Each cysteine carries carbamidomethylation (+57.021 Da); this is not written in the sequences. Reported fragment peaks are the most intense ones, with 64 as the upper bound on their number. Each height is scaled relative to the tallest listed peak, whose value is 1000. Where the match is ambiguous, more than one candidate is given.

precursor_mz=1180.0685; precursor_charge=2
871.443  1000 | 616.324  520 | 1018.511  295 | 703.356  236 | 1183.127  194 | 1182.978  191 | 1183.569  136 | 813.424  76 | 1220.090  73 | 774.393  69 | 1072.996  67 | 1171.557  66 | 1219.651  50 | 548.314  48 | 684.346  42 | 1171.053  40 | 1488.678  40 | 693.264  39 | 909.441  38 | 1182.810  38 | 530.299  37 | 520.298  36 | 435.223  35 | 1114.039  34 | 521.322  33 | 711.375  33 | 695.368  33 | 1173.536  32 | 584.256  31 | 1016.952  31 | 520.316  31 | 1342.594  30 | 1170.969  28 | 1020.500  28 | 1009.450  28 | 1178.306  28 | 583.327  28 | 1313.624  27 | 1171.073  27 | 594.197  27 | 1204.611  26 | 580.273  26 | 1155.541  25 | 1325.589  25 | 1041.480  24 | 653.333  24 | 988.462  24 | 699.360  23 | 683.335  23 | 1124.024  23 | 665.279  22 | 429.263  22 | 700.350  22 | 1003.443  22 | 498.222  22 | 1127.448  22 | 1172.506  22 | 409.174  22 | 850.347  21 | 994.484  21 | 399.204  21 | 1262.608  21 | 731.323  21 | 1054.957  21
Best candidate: LTIGYYTNDNWFSPAPACIR [85%]
Mods: only the fixed ones
Formula: C108H155N27O31S
Monoisotopic mass: 2358.1103 Da
Bond coverage: 8 of 19
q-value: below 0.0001
Order taken from the database: L1-T2, I3-Y5, T7-D9, S13-A15, P16-R20
Identified fragments: 435.223 TIGY internal, 520.316 a5, 530.299 b5-H2O, 548.314 b5, 616.324 y5, 711.375 b6, 871.443 y8, 909.441 b8-NH3, 1018.511 y9, 1041.480 b9, 1072.996 y18++, 1155.541 b10, 1171.053 parent-H2O++, 1171.557 parent-NH3++, 1204.611 y10, 1488.678 b12

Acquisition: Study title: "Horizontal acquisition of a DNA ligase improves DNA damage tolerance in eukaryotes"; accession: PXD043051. Source species: Adineta vaga. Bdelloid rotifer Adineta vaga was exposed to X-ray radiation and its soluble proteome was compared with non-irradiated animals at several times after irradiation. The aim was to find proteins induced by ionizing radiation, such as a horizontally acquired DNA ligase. Sample details: material: whole animal soluble protein extract. The protein sample was treated with trypsin for digestion. Acquisition was done on timsTOF Pro.